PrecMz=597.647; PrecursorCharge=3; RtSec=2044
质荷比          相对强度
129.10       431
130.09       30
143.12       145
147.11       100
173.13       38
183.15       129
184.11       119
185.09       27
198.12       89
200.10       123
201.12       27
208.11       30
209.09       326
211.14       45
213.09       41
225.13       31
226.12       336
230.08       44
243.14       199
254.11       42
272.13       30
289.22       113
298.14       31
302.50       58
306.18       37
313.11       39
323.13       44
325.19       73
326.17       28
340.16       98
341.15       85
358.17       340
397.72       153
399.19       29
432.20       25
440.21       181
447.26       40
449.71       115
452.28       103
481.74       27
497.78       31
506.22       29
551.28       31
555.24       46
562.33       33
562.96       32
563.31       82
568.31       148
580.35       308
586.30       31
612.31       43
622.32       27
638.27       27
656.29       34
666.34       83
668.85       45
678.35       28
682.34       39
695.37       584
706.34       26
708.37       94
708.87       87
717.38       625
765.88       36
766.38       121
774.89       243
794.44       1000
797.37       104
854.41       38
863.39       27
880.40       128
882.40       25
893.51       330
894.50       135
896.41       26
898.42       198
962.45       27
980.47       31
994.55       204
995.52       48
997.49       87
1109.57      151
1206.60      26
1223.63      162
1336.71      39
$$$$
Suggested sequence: NKDPLNDTVVDQYK[Methyl]K
Chance of being right: 0.90
Calculated mass: 1789.9210 Da | Share of listed intensity explained: 82% | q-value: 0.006
Annotation:
- 129.10: y1-H2O
- 130.09: y1-NH3
- 147.11: y1
- 173.13: internal TV-CO
- 183.15: internal PL-CO
- 185.09: internal DP-CO
- 201.12: internal TV
- 211.14: internal PL
- 213.09: internal DP
- 225.13: b2-H2O
- 226.12: b2-NH3
- 230.08: internal ND
- 243.14: b2
- 289.22: y2
- 306.18: internal YK[Methyl]
- 325.19: internal PLN
- 326.17: internal DPL
- 340.16: b3-H2O
- 341.15: b3-NH3
- 358.17: b3
- 397.72: y6^2
- 399.19: b7^2
- 440.21: internal DPLN
- 447.26: y7^2
- 449.71: b8^2
- 452.28: y3
- 497.78: y8^2
- 506.22: internal VDQY
- 551.28: b5-NH3
- 562.33: y4-H2O
- 563.31: y4-NH3
- 568.31: b5
- 580.35: y4
- 612.31: y10^2
- 668.85: y11^2
- 678.35: y5-NH3
- 682.34: b6
- 695.37: y5
- 708.37: y12-H2O^2
- 708.87: y12-NH3^2
- 717.38: y12^2
- 765.88: y13-H2O^2
- 766.38: y13-NH3^2
- 774.89: y13^2
- 794.44: y6
- 797.37: b7
- 880.40: b8-H2O
- 893.51: y7
- 898.42: b8
- 980.47: b9-NH3
- 994.55: y8
- 997.49: b9
- 1109.57: y9
- 1206.60: y10-NH3
- 1223.63: y10
- 1336.71: y11

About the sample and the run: Organism: Nasonia vitripennis. Proteins were cut into peptides with trypsin. Spectra from Q Exactive HF.